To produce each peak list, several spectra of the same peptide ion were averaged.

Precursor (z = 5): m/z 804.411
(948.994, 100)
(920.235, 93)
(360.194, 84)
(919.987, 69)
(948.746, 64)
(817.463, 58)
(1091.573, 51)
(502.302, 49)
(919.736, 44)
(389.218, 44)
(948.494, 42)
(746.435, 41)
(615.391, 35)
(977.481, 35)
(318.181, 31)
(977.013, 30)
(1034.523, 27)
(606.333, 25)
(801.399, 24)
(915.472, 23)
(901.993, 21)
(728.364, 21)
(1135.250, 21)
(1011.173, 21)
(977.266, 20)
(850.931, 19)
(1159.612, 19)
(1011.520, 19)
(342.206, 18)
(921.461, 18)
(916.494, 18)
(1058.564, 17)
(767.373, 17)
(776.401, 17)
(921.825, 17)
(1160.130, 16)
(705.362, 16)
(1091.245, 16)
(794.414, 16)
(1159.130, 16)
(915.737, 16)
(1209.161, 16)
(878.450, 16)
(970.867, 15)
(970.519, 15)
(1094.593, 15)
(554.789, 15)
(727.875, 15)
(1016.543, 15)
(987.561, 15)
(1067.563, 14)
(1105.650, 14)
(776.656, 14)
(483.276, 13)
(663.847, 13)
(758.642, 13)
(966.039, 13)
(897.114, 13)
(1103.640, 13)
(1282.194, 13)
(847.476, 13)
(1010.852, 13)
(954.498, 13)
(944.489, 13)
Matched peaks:
y3 +GNK	318.18
y4 +A	389.22
y5 +L	502.30
y6 +L	615.39
y7 +M	746.44
y8 +A	817.46
y10 +AV	987.56
y21++	1159.61
y22++ +V	1209.16
y25+++ +AQF	921.83
y26+++ +F	970.87
b3 +LLD	342.21
b9++	554.79
b11++ +FA	663.85
b12++ +Q	727.88
b13++ +F	801.40
b14++ +V	850.93
b15++ +E	915.47
b25+++	1011.17
b28+++ +AVA	1091.57
b29+++ +M	1135.25
y10-NH3	970.52
internal-PNRFHD	767.37
b25+++ isotope	1011.52
y21++ isotope	1160.13
Best candidate: LLDPNRFHDFAQFVEEQKN(deam)YRPVADAVAMLLAGNK
P(correct): 0.75
Alternatives: LLDPN(deam)RFHDFAQFVEEQKNYRPVADAVAMLLAGNK - 0.10
The doubt is over which residue is modified.
Species: Escherichia coli

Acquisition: The sample was obtained from Escherichia coli. Which fragmentation method? HCD.